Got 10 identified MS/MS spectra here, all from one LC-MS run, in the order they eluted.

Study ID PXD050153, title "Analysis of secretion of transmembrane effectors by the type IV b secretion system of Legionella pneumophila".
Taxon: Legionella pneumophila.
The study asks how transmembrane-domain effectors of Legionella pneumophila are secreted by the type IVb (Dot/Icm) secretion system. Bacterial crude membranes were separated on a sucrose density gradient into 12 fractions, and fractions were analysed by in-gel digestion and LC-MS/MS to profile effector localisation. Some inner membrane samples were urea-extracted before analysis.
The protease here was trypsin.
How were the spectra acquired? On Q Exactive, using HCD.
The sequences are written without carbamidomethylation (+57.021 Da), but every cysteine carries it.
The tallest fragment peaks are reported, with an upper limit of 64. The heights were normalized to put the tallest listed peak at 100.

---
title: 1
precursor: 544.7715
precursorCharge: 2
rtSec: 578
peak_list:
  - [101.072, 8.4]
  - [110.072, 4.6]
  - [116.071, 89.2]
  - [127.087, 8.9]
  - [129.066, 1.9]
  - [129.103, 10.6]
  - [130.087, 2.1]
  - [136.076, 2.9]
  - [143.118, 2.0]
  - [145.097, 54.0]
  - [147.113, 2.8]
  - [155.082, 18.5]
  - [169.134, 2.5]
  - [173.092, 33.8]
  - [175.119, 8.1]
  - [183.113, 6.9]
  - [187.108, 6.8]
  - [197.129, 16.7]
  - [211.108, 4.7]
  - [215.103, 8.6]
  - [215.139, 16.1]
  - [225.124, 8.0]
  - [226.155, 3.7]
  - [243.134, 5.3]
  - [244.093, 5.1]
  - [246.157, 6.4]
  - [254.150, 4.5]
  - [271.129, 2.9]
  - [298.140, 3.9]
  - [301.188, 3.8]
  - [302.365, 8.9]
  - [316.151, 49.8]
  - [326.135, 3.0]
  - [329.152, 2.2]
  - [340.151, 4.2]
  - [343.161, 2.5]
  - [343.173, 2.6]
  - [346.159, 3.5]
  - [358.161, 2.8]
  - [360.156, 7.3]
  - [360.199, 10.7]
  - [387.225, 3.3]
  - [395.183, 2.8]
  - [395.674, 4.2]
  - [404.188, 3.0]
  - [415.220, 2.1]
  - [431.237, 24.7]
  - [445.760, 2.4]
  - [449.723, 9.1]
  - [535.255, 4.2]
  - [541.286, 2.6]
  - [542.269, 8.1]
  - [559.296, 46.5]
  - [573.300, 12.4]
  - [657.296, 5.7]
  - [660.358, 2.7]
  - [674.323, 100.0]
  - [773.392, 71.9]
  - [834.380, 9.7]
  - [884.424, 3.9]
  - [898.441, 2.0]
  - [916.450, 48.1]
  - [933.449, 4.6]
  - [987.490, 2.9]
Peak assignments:
175.119 y1 +R
246.157 y2 +A
360.199 y3 +N
431.237 y4 +A
559.296 y5 +Q
674.323 y6 +D
773.392 y7 +V
916.450 y8 +E[Methyl]
987.490 y9 +A
173.092 b2 +TA
316.151 b3 +E[Methyl]
415.220 b4 +V
343.173 y3-NH3
542.269 y5-NH3
657.296 y6-NH3
329.152 y6-NH3²⁺
898.441 y8-H2O
449.723 y8-H2O²⁺
155.082 b2-H2O
298.140 b3-H2O
145.097 a2
387.225 a4
187.108 int. AE[Methyl]-CO
215.103 int. AE[Methyl]
215.139 int. E[Methyl]V-CO
225.124 int. E[Methyl]V-H2O
243.134 int. E[Methyl]V
244.093 int. DQ
340.151 int. E[Methyl]VD-H2O
343.161 int. VDQ
358.161 int. E[Methyl]VD
101.072 Imm-Q
Proposed sequence: TAE[Methyl]VDQANAR
Reliability: probable
Molecular formula: C43H73N15O18
Error: +2.4 ppm
Intensity explained: 70%
Residues whose order the peaks leave open: none

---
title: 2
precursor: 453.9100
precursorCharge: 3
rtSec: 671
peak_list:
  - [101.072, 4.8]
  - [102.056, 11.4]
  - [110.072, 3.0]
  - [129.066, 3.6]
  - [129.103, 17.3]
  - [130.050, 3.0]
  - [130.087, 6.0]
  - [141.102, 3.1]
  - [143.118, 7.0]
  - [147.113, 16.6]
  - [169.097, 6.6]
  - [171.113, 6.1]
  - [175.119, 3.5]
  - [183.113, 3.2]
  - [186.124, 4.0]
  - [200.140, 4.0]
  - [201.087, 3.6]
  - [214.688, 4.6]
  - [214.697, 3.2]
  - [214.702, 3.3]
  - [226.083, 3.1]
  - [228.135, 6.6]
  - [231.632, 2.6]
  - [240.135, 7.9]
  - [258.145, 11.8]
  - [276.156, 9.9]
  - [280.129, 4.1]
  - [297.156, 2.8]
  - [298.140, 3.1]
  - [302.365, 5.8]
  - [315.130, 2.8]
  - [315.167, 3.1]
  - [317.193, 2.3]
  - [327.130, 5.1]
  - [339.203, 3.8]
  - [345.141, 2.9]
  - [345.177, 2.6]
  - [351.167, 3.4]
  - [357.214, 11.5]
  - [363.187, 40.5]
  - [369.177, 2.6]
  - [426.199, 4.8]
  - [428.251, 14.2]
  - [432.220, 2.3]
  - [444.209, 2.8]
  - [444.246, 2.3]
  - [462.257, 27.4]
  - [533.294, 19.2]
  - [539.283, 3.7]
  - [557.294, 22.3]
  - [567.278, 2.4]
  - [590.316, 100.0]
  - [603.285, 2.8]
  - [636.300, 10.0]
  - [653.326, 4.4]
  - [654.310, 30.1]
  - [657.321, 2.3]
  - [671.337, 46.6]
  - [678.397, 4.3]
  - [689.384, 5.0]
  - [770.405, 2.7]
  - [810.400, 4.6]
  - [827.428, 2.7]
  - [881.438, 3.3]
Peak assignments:
147.113 y1 +K
276.156 y2 +E
363.187 y3 +S
462.257 y4 +V
231.632 y4²⁺
533.294 y5 +A
590.316 y6 +G
689.384 y7 +V
258.145 b2 +KE
357.214 b3 +V
428.251 b4 +A
557.294 b5 +E
671.337 b6 +N
770.405 b7 +V
827.428 b8 +G
129.103 y1-H2O
130.087 y1-NH3
345.177 y3-H2O
444.246 y4-H2O
240.135 b2-H2O
339.203 b3-H2O
539.283 b5-H2O
653.326 b6-H2O
654.310 b6-NH3
810.400 b8-NH3
881.438 b9-NH3
101.072 int. GA-CO
129.066 int. GA
143.118 int. VA-CO
171.113 int. VA
201.087 int. AE
228.135 int. VGA
315.130 int. AEN
315.167 int. GAVS
102.056 Imm-E
Proposed sequence: KEVAENVGAVSEK
Reliability: secure
Molecular formula: C57H98N16O22
Error: +2.9 ppm
Intensity explained: 81%
Termini: one end was not made by the enzyme
Residues whose order the peaks leave open: K1-E2

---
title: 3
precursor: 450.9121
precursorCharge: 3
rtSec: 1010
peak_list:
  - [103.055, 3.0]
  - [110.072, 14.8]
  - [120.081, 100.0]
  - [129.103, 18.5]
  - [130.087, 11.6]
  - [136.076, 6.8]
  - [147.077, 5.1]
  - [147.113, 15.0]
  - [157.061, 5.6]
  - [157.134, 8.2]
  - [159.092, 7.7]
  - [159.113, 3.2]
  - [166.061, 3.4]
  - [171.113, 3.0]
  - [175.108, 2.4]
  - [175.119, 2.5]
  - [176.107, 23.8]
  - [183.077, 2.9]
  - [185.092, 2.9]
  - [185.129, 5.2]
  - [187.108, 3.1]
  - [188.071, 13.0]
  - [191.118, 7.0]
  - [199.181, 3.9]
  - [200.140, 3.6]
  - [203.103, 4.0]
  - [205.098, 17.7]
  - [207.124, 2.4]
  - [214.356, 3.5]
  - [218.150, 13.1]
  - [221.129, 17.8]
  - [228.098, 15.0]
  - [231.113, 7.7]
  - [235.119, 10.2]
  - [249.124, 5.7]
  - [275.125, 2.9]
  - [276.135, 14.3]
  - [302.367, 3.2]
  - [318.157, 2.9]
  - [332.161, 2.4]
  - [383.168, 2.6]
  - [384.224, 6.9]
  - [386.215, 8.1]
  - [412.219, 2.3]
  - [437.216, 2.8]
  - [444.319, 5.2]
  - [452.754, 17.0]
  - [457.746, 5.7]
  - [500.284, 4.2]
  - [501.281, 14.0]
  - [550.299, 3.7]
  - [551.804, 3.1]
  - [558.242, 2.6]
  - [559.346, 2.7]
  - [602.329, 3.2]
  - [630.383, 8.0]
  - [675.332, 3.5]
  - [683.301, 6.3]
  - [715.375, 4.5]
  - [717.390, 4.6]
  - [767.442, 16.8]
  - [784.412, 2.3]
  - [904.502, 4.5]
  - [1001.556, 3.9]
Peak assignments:
147.113 y1 +K
218.150 y2 +A
444.319 y4 +LL
559.346 y5 +D
630.383 y6 +A
767.442 y7 +H
384.224 y7²⁺
904.502 y8 +H
452.754 y8²⁺
1001.556 y9 +P
501.281 y9²⁺
551.804 y10²⁺ +T
602.329 y11²⁺ +T
249.124 b2 +FT
129.103 y1-H2O
130.087 y1-NH3
200.140 y2-H2O
231.113 b2-H2O
332.161 b3-H2O
221.129 a2
157.134 int. LA-CO
175.108 int. TT-CO
185.092 int. TT-H2O
185.129 int. LA
203.103 int. TT
207.124 int. PH-CO
235.119 int. PH
275.125 int. HH
437.216 int. TTPH
558.242 int. PHHAD
110.072 Imm-H
120.081 Imm-F
Proposed sequence: FTTPHHADLLAK
Reliability: secure
Molecular formula: C62H95N17O17
Error: +3.9 ppm
Intensity explained: 63%
Termini: one end was not made by the enzyme
Residues whose order the peaks leave open: none

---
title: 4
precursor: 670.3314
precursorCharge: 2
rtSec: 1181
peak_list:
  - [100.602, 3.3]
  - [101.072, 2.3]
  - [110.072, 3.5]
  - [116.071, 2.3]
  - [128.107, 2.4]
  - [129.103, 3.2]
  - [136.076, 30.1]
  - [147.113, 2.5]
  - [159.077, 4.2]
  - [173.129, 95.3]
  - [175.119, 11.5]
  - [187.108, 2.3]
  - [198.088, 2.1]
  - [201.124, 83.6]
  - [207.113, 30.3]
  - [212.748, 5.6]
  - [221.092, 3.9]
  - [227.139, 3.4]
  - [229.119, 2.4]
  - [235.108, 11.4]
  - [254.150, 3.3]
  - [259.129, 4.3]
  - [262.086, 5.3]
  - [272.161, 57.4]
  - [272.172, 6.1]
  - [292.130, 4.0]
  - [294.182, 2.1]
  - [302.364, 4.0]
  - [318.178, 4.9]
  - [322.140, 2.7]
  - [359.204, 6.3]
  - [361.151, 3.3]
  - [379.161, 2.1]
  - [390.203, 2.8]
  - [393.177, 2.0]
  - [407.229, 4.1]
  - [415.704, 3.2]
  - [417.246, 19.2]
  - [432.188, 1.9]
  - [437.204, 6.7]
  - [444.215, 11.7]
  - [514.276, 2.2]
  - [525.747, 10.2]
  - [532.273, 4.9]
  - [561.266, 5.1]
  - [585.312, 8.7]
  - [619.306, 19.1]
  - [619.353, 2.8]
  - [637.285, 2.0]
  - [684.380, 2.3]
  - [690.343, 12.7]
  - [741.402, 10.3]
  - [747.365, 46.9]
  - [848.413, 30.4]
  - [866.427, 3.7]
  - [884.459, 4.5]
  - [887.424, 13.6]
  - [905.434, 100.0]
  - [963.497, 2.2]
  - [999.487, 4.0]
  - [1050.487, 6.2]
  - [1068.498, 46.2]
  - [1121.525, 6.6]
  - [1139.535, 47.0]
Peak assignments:
175.119 y1 +R
318.178 y2 +E[Methyl]
417.246 y3 +V
532.273 y4 +D
619.306 y5 +S
690.343 y6 +A
747.365 y7 +G
848.413 y8 +T
905.434 y9 +G
1068.498 y10 +Y
1139.535 y11 +A
201.124 b2 +SI
272.161 b3 +A
415.704 y8-H2O²⁺
887.424 y9-H2O
444.215 y9-H2O²⁺
1050.487 y10-H2O
525.747 y10-H2O²⁺
1121.525 y11-H2O
561.266 y11-H2O²⁺
254.150 b3-H2O
173.129 a2
159.077 int. GT
207.113 int. AY-CO
221.092 int. YG
235.108 int. AY
292.130 int. AYG
322.140 int. YGT
379.161 int. YGTG
393.177 int. AYGT
136.076 Imm-Y
Proposed sequence: SIAYGTGASDVE[Methyl]R
Reliability: probable
Molecular formula: C56H90N16O22
Error: +5.0 ppm
Intensity explained: 85%
Protein match: Outer membrane protein assembly factor BamB (bamB, Q5X521)
Residues: 223-235
Residues whose order the peaks leave open: S1-I2

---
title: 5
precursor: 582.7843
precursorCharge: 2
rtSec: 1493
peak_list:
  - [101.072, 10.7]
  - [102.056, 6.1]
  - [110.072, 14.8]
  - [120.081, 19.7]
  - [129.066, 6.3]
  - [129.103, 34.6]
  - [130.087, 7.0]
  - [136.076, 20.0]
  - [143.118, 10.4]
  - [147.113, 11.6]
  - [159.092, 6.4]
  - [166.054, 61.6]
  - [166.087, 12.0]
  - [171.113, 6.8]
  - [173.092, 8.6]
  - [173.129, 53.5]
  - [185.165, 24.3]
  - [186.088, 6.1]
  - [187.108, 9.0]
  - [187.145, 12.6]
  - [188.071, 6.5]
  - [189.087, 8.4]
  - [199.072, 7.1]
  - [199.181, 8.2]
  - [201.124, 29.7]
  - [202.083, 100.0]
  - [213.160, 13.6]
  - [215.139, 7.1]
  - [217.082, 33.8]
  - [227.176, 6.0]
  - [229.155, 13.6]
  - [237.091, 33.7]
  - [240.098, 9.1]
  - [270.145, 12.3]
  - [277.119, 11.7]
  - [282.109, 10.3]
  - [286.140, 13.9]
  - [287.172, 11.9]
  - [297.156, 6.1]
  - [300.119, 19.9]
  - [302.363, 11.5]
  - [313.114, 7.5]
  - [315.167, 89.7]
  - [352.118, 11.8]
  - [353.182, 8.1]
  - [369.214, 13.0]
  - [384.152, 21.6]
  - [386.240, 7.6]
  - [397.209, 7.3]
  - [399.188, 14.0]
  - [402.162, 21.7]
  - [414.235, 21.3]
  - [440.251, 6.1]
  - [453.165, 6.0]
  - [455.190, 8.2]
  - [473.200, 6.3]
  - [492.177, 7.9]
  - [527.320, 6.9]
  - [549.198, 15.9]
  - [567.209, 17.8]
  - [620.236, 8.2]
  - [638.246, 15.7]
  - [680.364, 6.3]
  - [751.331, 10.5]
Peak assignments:
166.054 y1 +M[Oxidation]
237.091 y2 +A
352.118 y3 +D
453.165 y4 +T
567.209 y6 +GG
638.246 y7 +A
751.331 y8 +L
202.083 b2 +SN
315.167 b3 +L
414.235 b4 +V
527.320 b5 +L
102.056 y1-CH4SO
173.092 y2-CH4SO
492.177 y5-H2O
549.198 y6-H2O
620.236 y7-H2O
297.156 b3-H2O
397.209 b4-NH3
287.172 a3
386.240 a4
101.072 int. AG-CO
129.066 int. AG
185.165 int. LV-CO
186.088 int. AGG
189.087 int. TD-CO
199.072 int. TD-H2O
213.160 int. LV
217.082 int. TD
Proposed sequence: SNLVLAGGTDAM[Oxidation]
Reliability: secure
Molecular formula: C47H81N13O19S
Error: +4.1 ppm
Intensity explained: 53%
Termini: one end was not made by the enzyme
Residues whose order the peaks leave open: S1-N2

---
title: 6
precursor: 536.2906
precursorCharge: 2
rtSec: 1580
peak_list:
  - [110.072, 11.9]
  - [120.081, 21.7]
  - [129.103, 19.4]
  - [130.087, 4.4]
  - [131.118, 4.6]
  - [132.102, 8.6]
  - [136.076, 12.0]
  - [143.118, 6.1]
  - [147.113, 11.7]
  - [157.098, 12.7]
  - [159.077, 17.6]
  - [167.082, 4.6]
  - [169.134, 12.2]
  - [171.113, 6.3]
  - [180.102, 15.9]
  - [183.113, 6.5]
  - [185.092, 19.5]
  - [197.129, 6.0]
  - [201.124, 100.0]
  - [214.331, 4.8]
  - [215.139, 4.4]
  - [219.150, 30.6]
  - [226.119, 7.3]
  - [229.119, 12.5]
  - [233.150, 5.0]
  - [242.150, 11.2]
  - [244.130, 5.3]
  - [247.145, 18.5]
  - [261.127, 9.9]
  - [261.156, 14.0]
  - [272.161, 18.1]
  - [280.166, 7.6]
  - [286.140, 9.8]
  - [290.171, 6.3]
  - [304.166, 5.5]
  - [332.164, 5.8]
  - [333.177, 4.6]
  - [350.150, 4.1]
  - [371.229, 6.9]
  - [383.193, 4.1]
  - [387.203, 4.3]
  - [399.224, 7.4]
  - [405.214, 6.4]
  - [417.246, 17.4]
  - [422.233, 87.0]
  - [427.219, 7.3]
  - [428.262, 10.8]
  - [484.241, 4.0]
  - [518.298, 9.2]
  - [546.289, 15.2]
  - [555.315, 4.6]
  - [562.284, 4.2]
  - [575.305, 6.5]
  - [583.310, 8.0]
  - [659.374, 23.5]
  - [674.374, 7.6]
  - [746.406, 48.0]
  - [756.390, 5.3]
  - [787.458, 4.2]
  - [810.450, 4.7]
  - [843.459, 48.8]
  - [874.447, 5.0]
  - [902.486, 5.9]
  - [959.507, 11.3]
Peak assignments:
147.113 y1 +K
261.156 y2 +N
417.246 y4 +GV
546.289 y5 +E
659.374 y6 +L
746.406 y7 +S
843.459 y8 +P
422.233 y8²⁺
229.119 b2 +DL
129.103 y1-H2O
130.087 y1-NH3
244.130 y2-NH3
201.124 a2
157.098 int. GV
167.082 int. PS-H2O
185.092 int. PS
286.140 int. EGV
399.224 int. LEGV
427.219 int. PSLE
484.241 int. PSLEG
583.310 int. PSLEGV
Proposed sequence: DLPSLEGVNK
Reliability: secure
Molecular formula: C46H78N12O17
Error: +5.5 ppm
Intensity explained: 56%
Protein match: ATP-dependent Clp protease ATP-binding subunit ClpX (clpX, Q5ZUE0)
Residues: 384-393
Termini: one end was not made by the enzyme
Residues whose order the peaks leave open: D1-L2, G7-V8

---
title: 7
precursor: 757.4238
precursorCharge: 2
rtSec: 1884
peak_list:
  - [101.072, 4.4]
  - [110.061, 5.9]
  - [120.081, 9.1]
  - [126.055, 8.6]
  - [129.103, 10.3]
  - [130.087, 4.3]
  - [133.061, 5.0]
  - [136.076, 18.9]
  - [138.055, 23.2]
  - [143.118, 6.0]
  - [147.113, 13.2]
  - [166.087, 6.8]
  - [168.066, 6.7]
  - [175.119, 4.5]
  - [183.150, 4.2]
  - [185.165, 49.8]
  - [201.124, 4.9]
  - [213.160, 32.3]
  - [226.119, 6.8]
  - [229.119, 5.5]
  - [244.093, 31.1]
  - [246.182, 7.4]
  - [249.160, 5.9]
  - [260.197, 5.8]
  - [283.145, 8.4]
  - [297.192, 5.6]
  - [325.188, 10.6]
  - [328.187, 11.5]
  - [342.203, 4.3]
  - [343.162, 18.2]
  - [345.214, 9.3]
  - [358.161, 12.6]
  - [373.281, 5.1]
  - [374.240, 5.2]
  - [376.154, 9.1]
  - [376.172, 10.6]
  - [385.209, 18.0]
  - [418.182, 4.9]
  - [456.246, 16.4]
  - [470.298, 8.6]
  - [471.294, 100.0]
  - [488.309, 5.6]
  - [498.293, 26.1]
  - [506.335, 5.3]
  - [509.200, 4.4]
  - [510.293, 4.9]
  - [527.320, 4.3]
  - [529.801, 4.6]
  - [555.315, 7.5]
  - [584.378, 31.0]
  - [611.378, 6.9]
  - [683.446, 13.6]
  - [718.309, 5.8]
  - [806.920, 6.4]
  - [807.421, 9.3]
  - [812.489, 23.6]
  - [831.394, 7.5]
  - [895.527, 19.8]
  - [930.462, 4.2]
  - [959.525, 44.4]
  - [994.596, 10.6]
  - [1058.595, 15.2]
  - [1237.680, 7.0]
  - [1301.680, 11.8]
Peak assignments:
147.113 y1 +K
246.182 y2 +V
374.240 y4 +GA
471.294 y5 +P
584.378 y6 +L
683.446 y7 +V
812.489 y8 +E
959.525 y9 +M[Oxidation]
1058.595 y10 +V
529.801 y10²⁺
1301.680 y12 +DQ
213.160 b2 +LV
328.187 b3 +D
456.246 b4 +Q
555.315 b5 +V
831.394 b7 +M[Oxidation]E
930.462 b8 +V
129.103 y1-H2O
130.087 y1-NH3
895.527 y9-CH4SO
994.596 y10-CH4SO
1237.680 y12-CH4SO
185.165 a2
527.320 a5
201.124 int. EV-CO
226.119 int. PGA
229.119 int. EV
244.093 int. DQ
325.188 int. PGAV
342.203 int. EVL
343.162 int. VDQ
376.154 int. VM[Oxidation]E
101.072 Imm-Q
Proposed sequence: LVDQVM[Oxidation]EVLPGAVK
Reliability: secure
Molecular formula: C67H116N16O21S
Error: +7.2 ppm
Intensity explained: 67%
Protein match: Protein-export membrane protein SecF (secF, A0A2S6EXV4)
Residues: 102-115
Termini: one end was not made by the enzyme
Residues whose order the peaks leave open: L1-V2, G11-A12

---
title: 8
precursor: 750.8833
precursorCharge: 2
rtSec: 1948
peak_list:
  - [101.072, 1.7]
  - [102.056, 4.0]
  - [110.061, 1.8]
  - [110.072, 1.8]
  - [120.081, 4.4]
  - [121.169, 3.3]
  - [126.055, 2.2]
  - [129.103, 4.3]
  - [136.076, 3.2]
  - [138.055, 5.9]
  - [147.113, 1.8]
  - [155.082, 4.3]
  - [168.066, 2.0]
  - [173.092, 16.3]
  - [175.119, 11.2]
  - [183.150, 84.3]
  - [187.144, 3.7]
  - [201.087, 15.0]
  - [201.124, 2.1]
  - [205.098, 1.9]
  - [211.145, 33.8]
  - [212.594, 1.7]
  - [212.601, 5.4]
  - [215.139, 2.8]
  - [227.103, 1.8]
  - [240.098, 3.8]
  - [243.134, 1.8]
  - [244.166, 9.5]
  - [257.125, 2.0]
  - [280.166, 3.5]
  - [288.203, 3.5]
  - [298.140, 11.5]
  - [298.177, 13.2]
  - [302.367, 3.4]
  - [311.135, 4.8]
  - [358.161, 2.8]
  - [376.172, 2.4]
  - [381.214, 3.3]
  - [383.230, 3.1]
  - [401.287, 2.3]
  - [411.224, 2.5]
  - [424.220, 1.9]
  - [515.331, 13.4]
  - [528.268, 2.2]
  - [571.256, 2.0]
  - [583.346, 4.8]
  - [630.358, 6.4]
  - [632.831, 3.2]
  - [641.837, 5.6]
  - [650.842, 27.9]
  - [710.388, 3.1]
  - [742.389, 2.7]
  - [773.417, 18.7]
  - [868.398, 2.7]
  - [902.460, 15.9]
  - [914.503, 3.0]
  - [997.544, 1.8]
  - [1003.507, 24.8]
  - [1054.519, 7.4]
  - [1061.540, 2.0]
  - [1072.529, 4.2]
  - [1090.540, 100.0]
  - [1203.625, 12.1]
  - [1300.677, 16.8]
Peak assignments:
175.119 y1 +R
288.203 y2 +I
401.287 y3 +L
515.331 y4 +N
630.358 y5 +D
773.417 y6 +E[Methyl]
902.460 y7 +E
1003.507 y8 +T
1090.540 y9 +S
1203.625 y10 +I
1300.677 y11 +P
650.842 y11²⁺
201.087 b2 +AE
298.140 b3 +P
411.224 b4 +I
1072.529 y9-H2O
641.837 y11-H2O²⁺
173.092 a2
383.230 a4
183.150 int. PI-CO
201.124 int. IS
211.145 int. PI
227.103 int. EP
280.166 int. PIS-H2O
298.177 int. PIS
528.268 int. PISTE
102.056 Imm-E
Proposed sequence: AEPISTEE[Methyl]DNLIR
Reliability: probable
Molecular formula: C63H105N17O25
Error: +3.5 ppm
Intensity explained: 79%
Residues whose order the peaks leave open: A1-E2

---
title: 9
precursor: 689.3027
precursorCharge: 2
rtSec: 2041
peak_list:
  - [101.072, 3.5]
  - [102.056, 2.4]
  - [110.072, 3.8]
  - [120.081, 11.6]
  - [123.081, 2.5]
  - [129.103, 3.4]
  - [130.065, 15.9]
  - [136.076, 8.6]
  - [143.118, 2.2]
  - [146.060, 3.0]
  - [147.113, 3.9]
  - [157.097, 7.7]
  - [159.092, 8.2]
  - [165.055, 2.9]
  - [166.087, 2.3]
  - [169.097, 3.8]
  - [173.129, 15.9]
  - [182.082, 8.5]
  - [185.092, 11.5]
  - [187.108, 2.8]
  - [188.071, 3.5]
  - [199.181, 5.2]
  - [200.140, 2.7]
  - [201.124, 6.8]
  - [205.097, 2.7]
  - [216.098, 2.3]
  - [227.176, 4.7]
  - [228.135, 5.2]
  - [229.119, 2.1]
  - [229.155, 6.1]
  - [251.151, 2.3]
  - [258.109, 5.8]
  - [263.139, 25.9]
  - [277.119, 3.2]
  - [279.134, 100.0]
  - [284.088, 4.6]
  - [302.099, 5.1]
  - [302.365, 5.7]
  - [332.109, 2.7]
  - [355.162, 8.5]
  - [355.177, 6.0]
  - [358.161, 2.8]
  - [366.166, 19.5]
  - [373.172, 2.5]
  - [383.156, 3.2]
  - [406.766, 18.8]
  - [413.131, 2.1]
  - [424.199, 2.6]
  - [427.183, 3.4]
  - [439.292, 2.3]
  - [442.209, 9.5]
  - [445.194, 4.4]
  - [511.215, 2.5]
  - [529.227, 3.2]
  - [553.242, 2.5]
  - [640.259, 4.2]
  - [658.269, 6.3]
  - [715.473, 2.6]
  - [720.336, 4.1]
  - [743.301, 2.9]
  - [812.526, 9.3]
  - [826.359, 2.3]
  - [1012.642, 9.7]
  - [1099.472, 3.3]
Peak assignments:
182.082 y1 +Y
279.134 y2 +P
366.166 y3 +S
720.336 y6 +PAW
302.099 b3 +EGD
529.227 b5 +VQ
658.269 b6 +E
826.359 b8 +PA
1099.472 b10 +WS
284.088 b3-H2O
383.156 b4-H2O
511.215 b5-H2O
640.259 b6-H2O
102.056 a1
157.097 int. SP-CO
169.097 int. PA
185.092 int. SP
200.140 int. VQ-CO
228.135 int. VQ
258.109 int. QE
355.162 int. QEP
355.177 int. PAW
442.209 int. PAWS
101.072 Imm-Q
136.076 Imm-Y
159.092 Imm-W
Proposed sequence: EGDVQEPAWSPY
Reliability: secure
Molecular formula: C62H84N14O22
Error: +1.7 ppm
Intensity explained: 54%
Protein match: Tol-Pal system protein TolB (tolB, Q5ZV69)
Residues: 406-417
Termini: one end was not made by the enzyme
Residues whose order the peaks leave open: E1-D3, V4-Q5, P7-A8

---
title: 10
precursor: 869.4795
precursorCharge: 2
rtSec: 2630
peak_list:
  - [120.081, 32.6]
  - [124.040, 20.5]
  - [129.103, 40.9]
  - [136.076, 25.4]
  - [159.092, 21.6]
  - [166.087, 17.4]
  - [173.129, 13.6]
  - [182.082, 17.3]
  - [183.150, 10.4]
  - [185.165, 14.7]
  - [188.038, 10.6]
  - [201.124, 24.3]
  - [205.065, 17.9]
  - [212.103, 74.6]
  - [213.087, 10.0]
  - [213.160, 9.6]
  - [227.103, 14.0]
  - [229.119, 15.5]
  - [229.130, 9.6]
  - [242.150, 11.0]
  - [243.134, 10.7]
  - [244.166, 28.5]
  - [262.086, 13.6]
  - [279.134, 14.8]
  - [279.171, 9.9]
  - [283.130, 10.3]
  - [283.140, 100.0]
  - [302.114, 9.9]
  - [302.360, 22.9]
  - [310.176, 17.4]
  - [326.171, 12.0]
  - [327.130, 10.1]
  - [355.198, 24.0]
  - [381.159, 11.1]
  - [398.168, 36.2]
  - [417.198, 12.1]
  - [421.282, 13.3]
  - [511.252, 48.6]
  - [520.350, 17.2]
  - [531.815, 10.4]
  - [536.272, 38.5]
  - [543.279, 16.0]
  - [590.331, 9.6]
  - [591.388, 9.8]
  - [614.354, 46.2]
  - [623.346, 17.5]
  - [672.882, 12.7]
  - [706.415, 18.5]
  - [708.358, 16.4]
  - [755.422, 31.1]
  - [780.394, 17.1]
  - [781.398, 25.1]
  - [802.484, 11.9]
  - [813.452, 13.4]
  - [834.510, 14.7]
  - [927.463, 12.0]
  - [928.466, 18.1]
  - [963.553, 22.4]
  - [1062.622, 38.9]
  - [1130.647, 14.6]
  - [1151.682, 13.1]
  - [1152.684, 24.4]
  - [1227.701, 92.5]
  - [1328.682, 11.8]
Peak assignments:
166.087 y1 +F
708.358 y6
1130.647 y10
1227.701 y11 +P
614.354 y11²⁺
755.422 y14²⁺ +PNA
229.119 b2 +ID
326.171 b3 +P
511.252 b5 +NA
672.882 b13²⁺
201.124 a2
283.140 int. PNA
327.130 int. DPN
398.168 int. DPNA
421.282 int. PPIL
520.350 int. PPILV
590.331 int. PNAPPI
591.388 int. PPILVA
120.081 Imm-F
Proposed sequence: IDPNAPPILVADKEVF
Reliability: probable
Molecular formula: C81H128N18O24
Error: +5.5 ppm
Intensity explained: 40%
Protein match: Type 4 coupling protein DotL (dotL, Q5ZYC6)
Residues: 683-698
Termini: one end was not made by the enzyme
Residues whose order the peaks leave open: I1-D2, N4-A5, P7-V10, A11-K13, E14-V15